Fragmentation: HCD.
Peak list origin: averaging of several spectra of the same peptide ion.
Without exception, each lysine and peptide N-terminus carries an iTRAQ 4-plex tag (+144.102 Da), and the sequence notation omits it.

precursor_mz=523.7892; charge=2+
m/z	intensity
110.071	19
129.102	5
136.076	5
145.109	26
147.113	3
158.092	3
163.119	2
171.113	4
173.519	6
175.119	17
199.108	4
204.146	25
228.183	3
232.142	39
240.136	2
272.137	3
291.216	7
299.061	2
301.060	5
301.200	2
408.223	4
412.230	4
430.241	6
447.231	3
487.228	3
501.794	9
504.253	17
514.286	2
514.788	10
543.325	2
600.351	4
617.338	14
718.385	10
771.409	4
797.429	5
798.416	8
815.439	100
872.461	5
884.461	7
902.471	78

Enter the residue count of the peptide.
A total of 9 residues.

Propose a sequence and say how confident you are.
SPTLGASNR 0.99

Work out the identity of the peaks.
145.109 cleaved tag | 158.092 y1-NH3 | 171.113 LG internal | 175.119 y1 | 199.108 PT internal | 204.146 a1 | 232.142 b1 | 272.137 y2-NH3 | 301.200 a2 | 408.223 y8(2+) | 412.230 b3-H2O | 430.241 b3 | 447.231 y4 | 487.228 y5-NH3 | 504.253 y5 | 514.788 p-H2O(2+) | 543.325 b4 | 600.351 b5 | 617.338 y6 | 718.385 y7 | 797.429 y8-H2O | 798.416 y8-NH3 | 815.439 y8 | 872.461 b8

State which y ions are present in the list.
y1, y4, y5, y6, y7 and y8.

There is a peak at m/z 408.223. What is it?
The peak at m/z 408.223 belongs to y8(2+), i.e. the last 8 residues (PTLGASNR), charge 2+.

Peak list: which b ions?
b1, b3, b4, b5 and b8.